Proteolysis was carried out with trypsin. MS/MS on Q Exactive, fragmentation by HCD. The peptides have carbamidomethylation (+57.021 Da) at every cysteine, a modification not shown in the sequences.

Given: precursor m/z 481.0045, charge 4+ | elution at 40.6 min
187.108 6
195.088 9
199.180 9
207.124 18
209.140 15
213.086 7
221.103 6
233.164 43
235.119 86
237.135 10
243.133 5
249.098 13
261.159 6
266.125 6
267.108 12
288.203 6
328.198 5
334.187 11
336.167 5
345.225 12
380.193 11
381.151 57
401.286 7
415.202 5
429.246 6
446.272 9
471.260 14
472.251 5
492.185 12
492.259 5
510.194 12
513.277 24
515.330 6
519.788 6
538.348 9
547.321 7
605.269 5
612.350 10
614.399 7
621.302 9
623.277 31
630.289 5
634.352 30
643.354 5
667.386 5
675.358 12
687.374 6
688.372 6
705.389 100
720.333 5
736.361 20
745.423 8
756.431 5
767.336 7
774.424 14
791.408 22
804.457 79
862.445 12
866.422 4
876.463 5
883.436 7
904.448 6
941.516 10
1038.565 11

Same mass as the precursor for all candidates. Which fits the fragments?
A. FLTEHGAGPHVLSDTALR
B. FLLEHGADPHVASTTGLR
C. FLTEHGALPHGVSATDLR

B

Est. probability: 0.99
Fragment assignments: a2 at 233.164, b2 at 261.159, internal HGA at 266.125, y2 at 288.203, y3-NH3 at 328.198, internal PHV at 334.187, y3 at 345.225, internal LEH at 380.193, internal HGAD at 381.151, y4-NH3 at 429.246, y4 at 446.272, y9^2+ at 471.260, internal PHVAS at 492.259, y10^2+ at 519.788, y5 at 547.321, y6 at 634.352, y7-H2O at 687.374, y7 at 705.389, y8 at 804.457, b8 at 883.436, y9 at 941.516, y10 at 1038.565
Another precursor seems to contribute: RQLDVYEHILR, charge 3, m/z 481.27; its peaks: y3 at 401.286, b4 at 513.277, y4 at 538.348, b5 at 612.350, y5 at 667.386, b7 at 904.448